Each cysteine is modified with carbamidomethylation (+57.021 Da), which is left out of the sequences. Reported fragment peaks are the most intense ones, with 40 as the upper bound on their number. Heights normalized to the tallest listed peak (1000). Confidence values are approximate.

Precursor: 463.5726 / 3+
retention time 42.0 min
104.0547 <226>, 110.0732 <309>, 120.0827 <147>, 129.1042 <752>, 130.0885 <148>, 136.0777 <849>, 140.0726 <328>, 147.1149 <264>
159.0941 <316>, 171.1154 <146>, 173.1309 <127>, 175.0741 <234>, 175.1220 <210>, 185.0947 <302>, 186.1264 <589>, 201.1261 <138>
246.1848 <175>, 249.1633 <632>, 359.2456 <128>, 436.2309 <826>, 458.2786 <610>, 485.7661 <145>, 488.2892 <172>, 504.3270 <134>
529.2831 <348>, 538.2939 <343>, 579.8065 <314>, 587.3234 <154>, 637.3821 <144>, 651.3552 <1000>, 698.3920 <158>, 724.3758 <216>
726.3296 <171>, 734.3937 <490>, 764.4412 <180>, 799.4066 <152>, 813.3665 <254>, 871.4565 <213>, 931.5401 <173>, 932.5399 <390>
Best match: ETTSVHFDRPSL [99%]
Mods: none
Molecular formula: C60H93N17O21
Theoretical neutral mass: 1387.6732 Da
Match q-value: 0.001
Neutral mass: 1387.696 Da
Residues whose order the peaks leave open: E1-T2, D8-L12
What each peak is: 110.0732 immonium H, 120.0827 immonium F, 201.1261 y2-H2O+, 436.2309 y7++, 485.7661 y8++, 529.2831 y9++, 579.8065 y10++, 587.3234 y5+, 734.3937 y6+, 871.4565 y7+

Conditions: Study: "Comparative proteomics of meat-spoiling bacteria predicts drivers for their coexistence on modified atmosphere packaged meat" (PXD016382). Sample details: material: bacterial cells; medium: meat simulation medium; time: exponential growth phase. Digestion enzyme: trypsin. Fragmentation: HCD; instrument: Q Exactive HF-X.